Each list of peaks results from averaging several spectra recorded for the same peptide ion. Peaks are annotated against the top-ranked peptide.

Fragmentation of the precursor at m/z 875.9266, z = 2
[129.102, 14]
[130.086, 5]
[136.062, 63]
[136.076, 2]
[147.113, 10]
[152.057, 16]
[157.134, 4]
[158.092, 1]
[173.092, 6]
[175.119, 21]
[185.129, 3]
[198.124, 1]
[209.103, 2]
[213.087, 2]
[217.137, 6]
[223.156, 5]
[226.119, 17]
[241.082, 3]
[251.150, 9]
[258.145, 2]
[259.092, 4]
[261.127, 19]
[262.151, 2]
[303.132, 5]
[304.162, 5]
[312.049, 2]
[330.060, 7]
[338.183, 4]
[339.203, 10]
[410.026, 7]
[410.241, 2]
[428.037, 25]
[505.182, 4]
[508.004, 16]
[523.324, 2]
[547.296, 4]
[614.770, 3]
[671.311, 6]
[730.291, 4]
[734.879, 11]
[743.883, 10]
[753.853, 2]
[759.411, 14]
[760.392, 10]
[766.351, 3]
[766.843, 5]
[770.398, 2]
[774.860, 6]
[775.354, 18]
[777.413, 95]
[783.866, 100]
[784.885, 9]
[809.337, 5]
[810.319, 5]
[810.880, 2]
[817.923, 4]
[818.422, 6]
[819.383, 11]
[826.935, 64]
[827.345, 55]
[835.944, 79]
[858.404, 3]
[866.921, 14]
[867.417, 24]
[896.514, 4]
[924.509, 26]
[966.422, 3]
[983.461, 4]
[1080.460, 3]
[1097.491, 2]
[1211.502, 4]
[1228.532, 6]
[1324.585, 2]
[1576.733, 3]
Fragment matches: y1 +R = 175.12 | y2 +S = 262.15 | y3 +Y[Phospho] = 505.18 | y5 +PQ = 730.29 | y6 +P = 827.35 | y8 +NR = 1097.49 | y9 +M = 1228.53 | y9²⁺ = 614.77 | y10²⁺ +L = 671.31 | y12²⁺ +PQ = 783.87 | y13²⁺ +A = 819.38 | b2 +LA = 185.13 | b4 +PQ = 410.24 | b5 +L = 523.32 | b8 +MNR = 924.51 | b13 = 1576.73 | y1-NH3 = 158.09 | y6-H2O = 809.34 | y6-NH3 = 810.32 | y7-NH3 = 966.42 | y8-NH3 = 1080.46 | y9-NH3 = 1211.50 | y10-NH3 = 1324.59 | y12-H2O²⁺ = 774.86 | y12-NH3²⁺ = 775.35 | y13-NH3²⁺ = 810.88 | a2 = 157.13 | a8 = 896.51 | precursor-H3PO4²⁺ = 826.94 | precursor-H2O²⁺ = 866.92 | precursor-NH3²⁺ = 867.42 | internal PQ-CO = 198.12 | internal PQ = 226.12 | internal PQL = 339.20 | imm(Y) = 136.08
First choice: LAPQLMNRPPQY[Phospho]SR
Estimated probability: 99%
Modifications: phosphorylation on Y12; Monoisotopic mass: 1749.8386 Da; Intensity explained: 47%; From protein: Uncharacterized protein YbjC (ybjC, P46119); Residues: 71-84

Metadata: Sample: Escherichia coli. The data were collected using HCD fragmentation.